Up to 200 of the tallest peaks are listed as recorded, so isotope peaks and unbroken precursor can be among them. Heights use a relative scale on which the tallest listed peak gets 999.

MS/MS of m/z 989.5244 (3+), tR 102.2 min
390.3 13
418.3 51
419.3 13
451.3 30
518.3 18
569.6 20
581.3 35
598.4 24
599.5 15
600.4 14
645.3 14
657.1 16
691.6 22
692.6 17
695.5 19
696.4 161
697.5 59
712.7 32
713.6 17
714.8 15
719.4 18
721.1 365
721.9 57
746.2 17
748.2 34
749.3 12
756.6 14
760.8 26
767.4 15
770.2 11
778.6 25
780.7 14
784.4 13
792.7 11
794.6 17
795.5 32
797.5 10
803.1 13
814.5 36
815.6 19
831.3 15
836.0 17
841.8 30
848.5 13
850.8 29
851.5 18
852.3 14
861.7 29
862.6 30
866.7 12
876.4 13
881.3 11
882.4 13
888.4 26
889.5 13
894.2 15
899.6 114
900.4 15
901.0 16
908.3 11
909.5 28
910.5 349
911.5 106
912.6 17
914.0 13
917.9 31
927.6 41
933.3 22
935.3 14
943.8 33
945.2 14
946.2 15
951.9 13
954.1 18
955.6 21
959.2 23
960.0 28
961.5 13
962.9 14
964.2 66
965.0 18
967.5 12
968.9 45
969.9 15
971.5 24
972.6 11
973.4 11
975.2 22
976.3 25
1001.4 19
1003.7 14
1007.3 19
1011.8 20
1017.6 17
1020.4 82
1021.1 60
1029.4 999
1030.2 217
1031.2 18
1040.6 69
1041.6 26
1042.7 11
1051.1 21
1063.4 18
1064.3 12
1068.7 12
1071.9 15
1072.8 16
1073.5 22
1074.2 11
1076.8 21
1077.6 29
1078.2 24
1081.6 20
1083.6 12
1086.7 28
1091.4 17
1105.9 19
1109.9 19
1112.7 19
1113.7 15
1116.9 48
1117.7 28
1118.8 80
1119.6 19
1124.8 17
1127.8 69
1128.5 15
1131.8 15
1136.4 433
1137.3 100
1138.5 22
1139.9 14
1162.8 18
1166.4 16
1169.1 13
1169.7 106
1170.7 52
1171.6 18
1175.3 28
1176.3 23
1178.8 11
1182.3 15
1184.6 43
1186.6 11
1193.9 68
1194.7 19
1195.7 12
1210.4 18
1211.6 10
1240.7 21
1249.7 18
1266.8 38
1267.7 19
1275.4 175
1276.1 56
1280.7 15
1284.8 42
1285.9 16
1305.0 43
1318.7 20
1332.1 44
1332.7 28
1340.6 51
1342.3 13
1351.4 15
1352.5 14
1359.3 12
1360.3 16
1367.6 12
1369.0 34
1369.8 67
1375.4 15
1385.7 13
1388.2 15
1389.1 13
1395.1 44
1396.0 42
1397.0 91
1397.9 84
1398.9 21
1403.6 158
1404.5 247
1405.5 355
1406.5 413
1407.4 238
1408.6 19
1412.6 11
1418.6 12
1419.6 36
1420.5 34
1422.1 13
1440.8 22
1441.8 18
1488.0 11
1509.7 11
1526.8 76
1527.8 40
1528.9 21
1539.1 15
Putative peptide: (tmtpro)-LYDVDGNGC(cam)IDRDELLTIIQAIR
How sure: 0.99
Other candidates: none close
Formula: C122[13C]7H213N33[15N]2O42S; Calculated monoisotopic mass: 2965.5504 Da; Mass error: +0.3 ppm; Share of listed intensity explained: 42%; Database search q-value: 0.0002; From protein: Guanylyl cyclase-activating protein 1 (GUCA1A, P43080)
Marked peaks: [(1029.4, "y18^2+"), (1136.4, "y20^2+"), (721.1, "y12^2+"), (910.5, "b5"), (1275.4, "y22^2+"), (696.4, "b3"), (899.6, "b13^2+"), (911.5, "b5 isotope"), (1169.7, "y10"), (1397.0, "b22^2+"), (1020.4, "b15^2+"), (1118.8, "b17-H2O^2+"), (1526.8, "b11"), (1040.6, "y9"), (697.5, "b3 isotope"), (1170.7, "y10 isotope"), (418.3, "b1"), (1284.8, "y11"), (927.6, "y8"), (1527.8, "b11 isotope"), (814.5, "y7"), (581.3, "b2"), (795.5, "b4"), (1086.7, "y19^2+"), (1041.6, "y9 isotope"), (778.6, "y13^2+"), (1440.8, "y12"), (1240.7, "b19^2+"), (1081.6, "b7"), (815.6, "y7 isotope"), (1441.8, "y12 isotope"), (1285.9, "y11 isotope"), (419.3, "b1 isotope")]

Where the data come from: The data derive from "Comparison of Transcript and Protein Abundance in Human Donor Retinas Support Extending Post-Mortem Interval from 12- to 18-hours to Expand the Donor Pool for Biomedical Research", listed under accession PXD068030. The sample material stems from Homo sapiens. Protein cleavage by trypsin. Precursors were fragmented using CID; instrument: Orbitrap Eclipse. Expect fragment mass errors of up to 0.5 m/z.